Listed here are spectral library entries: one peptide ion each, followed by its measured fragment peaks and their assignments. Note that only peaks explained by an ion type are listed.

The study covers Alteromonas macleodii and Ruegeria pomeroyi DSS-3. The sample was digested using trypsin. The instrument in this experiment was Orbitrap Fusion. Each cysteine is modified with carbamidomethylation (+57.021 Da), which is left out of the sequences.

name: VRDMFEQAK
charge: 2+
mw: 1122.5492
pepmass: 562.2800
masses: [200.14, 201.12, 218.15, 239.15, 247.07, 256.18, 277.12, 328.20, 329.18, 346.21, 354.18, 371.20, 389.68, 405.18, 453.71, 457.24, 474.25, 475.25, 502.24, 553.77, 621.32, 632.29, 649.31, 750.36, 753.35, 778.35, 868.38, 878.42, 889.38, 906.41, 949.46, 960.43, 977.45]
heights: [107, 84, 468, 234, 39, 91, 74, 117, 234, 89, 116, 163, 111, 34, 41, 42, 57, 64, 227, 122, 167, 38, 467, 318, 48, 1000, 72, 210, 36, 599, 400, 36, 216]
annotation: ["y2-H2O", "y2-NH3", "y2", "b2-NH3", "internal DM", "b2", "internal FE", "y3-H2O", "y3-NH3", "y3", "b3-NH3", "b3", "b6^2+", "internal FEQ", "b7^2+", "y4-H2O", "a4", "y4", "b4", "p-NH3^2+", "a5", "b5-NH3", "b5", "a6", "y6", "b6", "y7", "a7", "b7-NH3", "b7", "a8", "b8-NH3", "b8"]
Confidence in the match: very high

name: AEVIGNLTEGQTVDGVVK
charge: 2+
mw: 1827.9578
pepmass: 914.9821
masses: [173.09, 185.16, 201.09, 213.16, 229.12, 246.18, 272.12, 272.16, 285.16, 300.16, 311.17, 329.18, 371.19, 384.22, 385.25, 398.24, 402.27, 416.17, 499.29, 517.30, 567.28, 616.36, 697.38, 717.41, 902.49, 1013.52, 1031.53, 1132.58, 1245.66, 1359.70, 1416.73]
heights: [254, 90, 1000, 45, 46, 170, 97, 104, 151, 788, 33, 35, 107, 36, 44, 34, 372, 37, 34, 741, 105, 135, 101, 177, 275, 41, 226, 391, 132, 115, 368]
annotation: ["a2", "internal VI-CO", "b2", "internal VI", "internal EV", "y2", "internal VDG", "a3", "internal IGN", "b3", "internal NLT-H2O", "internal NLT", "internal VDGV", "internal VIGN", "y4-NH3", "internal IGNL", "y4", "internal TEGQ", "y5-H2O", "y5", "b6-NH3", "y6", "b7", "y7", "y9", "y10-H2O", "y10", "y11", "y12", "y13", "y14"]
Confidence in the match: very high

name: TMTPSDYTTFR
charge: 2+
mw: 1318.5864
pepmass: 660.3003
masses: [157.10, 158.09, 175.12, 181.10, 185.09, 199.11, 205.10, 233.10, 286.14, 300.12, 322.19, 334.14, 423.24, 493.73, 524.28, 535.25, 544.26, 687.34, 802.37, 889.40, 986.46, 1087.51]
heights: [579, 31, 361, 32, 85, 122, 773, 676, 32, 94, 68, 105, 62, 267, 126, 97, 65, 392, 188, 375, 1000, 337]
annotation: ["internal PS-CO", "y1-NH3", "y1", "internal TP-H2O", "internal PS", "internal TP", "a2", "b2", "internal TPS", "internal PSD", "y2", "b3", "y3", "y8^2+", "y4", "y9-H2O^2+", "y9^2+", "y5", "y6", "y7", "y8", "y9"]
Confidence in the match: very high

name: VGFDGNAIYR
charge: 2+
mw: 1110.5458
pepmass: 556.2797
masses: [157.10, 158.09, 172.07, 175.12, 177.10, 205.10, 235.11, 243.11, 263.10, 287.10, 304.16, 320.12, 321.16, 338.18, 356.19, 358.13, 419.19, 434.24, 451.27, 522.30, 619.32, 636.35, 676.34, 693.37, 790.38, 791.37, 808.39, 955.46, 994.47, 995.46, 1012.48]
heights: [169, 29, 30, 238, 238, 96, 86, 64, 134, 49, 32, 95, 104, 261, 19, 74, 39, 25, 187, 254, 28, 140, 52, 1000, 42, 71, 910, 284, 38, 58, 880]
annotation: ["b2", "y1-NH3", "internal GN", "y1", "internal GF-CO", "internal GF", "internal FD-CO", "internal GNA", "internal FD", "internal DGN", "b3", "internal GFD", "y2-NH3", "y2", "internal GNAI", "internal DGNA", "b4", "y3-NH3", "y3", "y4", "y5-NH3", "y5", "y6-NH3", "y6", "y7-H2O", "y7-NH3", "y7", "y8", "y9-H2O", "y9-NH3", "y9"]
Confidence in the match: very high

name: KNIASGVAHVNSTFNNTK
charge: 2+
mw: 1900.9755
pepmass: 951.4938
masses: [200.14, 226.12, 228.13, 243.14, 248.16, 299.17, 328.23, 338.22, 339.20, 356.23, 362.20, 410.24, 427.27, 459.22, 476.24, 514.30, 623.31, 642.39, 670.39, 741.43, 773.88, 811.39, 830.43, 830.92, 850.49, 878.47, 878.94, 887.45, 908.42, 925.44, 942.49, 942.99, 977.55, 1024.51, 1091.59, 1144.54, 1161.57, 1215.57, 1232.60, 1331.67, 1371.68, 1388.69, 1426.74, 1458.70, 1475.72, 1529.74, 1540.79, 1541.79, 1546.75, 1547.76, 1659.84]
heights: [102, 314, 349, 373, 365, 124, 238, 333, 270, 376, 496, 215, 503, 214, 535, 312, 357, 115, 399, 396, 236, 404, 220, 265, 235, 542, 245, 339, 226, 964, 373, 1000, 534, 540, 114, 216, 800, 214, 795, 114, 110, 509, 196, 265, 796, 209, 124, 207, 508, 540, 249]
annotation: ["internal NI-CO", "b2-NH3", "internal NI", "b2", "y2", "internal NIA", "a3", "b3-H2O", "b3-NH3", "b3", "y3", "b4-NH3", "b4", "y4-NH3", "y4", "b5", "y5", "a7", "b7", "b8", "y15^2+", "y7", "y16^2+", "y16^2+ M+1", "a9", "b9", "y17-NH3^2+", "y17^2+", "y8-NH3", "y8", "p-H2O^2+", "p-NH3^2+", "b10", "y9", "b11", "y10-NH3", "y10", "y11-NH3", "y11", "y12", "y13-NH3", "y13", "b14", "y14-NH3", "y14", "y15-NH3", "b15", "b15 M+1", "y15", "y15 M+1", "y16"]
Confidence in the match: very high

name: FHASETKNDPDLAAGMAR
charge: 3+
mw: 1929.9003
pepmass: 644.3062
masses: [175.12, 185.09, 200.10, 209.10, 212.14, 213.09, 230.15, 246.16, 257.14, 285.13, 326.17, 328.11, 338.16, 356.17, 389.17, 397.21, 434.22, 451.23, 459.22, 505.26, 515.73, 572.25, 576.29, 595.28, 629.81, 655.29, 673.29, 680.33, 689.37, 788.38, 804.40, 823.89, 901.46, 1016.48, 1030.46, 1130.52, 1258.61]
heights: [197, 53, 47, 74, 32, 150, 125, 25, 271, 1000, 75, 25, 53, 261, 28, 26, 213, 79, 55, 341, 84, 30, 431, 88, 48, 26, 24, 54, 324, 79, 142, 156, 812, 111, 61, 181, 28]
annotation: ["y1", "internal DP-CO", "internal AAG", "internal HA", "internal TK-H2O", "internal DP", "internal TK", "y2", "a2", "b2", "internal PDL", "internal DPD", "b3-H2O", "b3", "internal ASET", "internal PDLA", "y4", "y9^2+", "internal TKND", "y5", "b9^2+", "b5", "y6", "y17^3+", "y12^2+", "b6-H2O", "b6", "y13^2+", "y7", "y15^2+", "y8", "y16^2+", "y9", "y10", "b9", "y11", "y12"]
Confidence in the match: very high